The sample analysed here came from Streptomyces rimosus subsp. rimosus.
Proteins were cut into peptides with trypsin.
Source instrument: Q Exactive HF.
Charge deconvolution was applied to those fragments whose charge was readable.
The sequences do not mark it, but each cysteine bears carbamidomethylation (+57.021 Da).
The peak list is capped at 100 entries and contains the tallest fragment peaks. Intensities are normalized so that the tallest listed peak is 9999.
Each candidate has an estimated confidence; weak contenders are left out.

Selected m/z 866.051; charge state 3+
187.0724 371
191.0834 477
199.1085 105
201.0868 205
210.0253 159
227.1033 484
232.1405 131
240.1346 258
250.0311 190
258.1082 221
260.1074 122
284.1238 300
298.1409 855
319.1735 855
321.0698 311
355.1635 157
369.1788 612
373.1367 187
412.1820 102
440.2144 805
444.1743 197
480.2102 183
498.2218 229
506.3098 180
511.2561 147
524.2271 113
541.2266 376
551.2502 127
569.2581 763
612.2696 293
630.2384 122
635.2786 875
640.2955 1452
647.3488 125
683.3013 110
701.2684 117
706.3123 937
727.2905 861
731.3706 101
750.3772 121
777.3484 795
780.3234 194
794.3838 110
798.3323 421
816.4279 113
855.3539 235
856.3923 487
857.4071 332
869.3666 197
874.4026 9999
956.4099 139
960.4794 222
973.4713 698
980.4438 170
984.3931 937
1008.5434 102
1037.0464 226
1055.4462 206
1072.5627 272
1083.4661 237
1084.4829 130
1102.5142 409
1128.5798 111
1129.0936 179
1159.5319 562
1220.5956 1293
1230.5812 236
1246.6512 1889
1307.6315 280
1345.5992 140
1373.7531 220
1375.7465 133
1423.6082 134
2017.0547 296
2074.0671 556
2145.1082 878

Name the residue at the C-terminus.
Arginine (R)

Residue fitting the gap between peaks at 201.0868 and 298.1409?
The separation is 97.0541, consistent with proline (P) at residue mass 97.0528.

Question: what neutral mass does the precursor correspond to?
2595.131 Da, obtained as 3 × (m/z − 1.00728).

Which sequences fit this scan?
AEPEAAAPADAGEADAGEVPAAGSGDSGR - 99%

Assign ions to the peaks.
y10 874.40
b7 640.30
y8 706.31
y7 635.28
b3 298.14
y3 319.17
int(PEAAA) 440.21
y9 777.35
b6 569.26
y11 973.47
int(PEAA) 369.18
y13 1159.53
y10-H2O 856.39
int(EP) 227.10
y12 1102.51
int(PADAGE) 541.23
int(AD) 187.07
int(PAD) 284.12
int(AAP) 240.13
y14 1230.58
b5 498.22
int(ADA) 258.11
b2 201.09
int(DAGE) 373.14
b5-H2O 480.21
int(APAD) 355.16
y15 1345.60
y2 232.14
b6-H2O 551.25
int(EP-CO) 199.11
int(PADAG) 412.18

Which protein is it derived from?
Transcriptional regulator BlaI (blaI1, A0ABY3Z1E1), residues 123 to 151.

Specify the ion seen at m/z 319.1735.
The peak at m/z 319.1735 is assigned to y3, which represents the last 3 residues (SGR), charge 1+.

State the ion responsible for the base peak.
Ion: y10. m/z: 874.4026. Corresponds to the last 10 residues (PAAGSGDSGR), charge 1+.

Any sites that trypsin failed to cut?
There are none.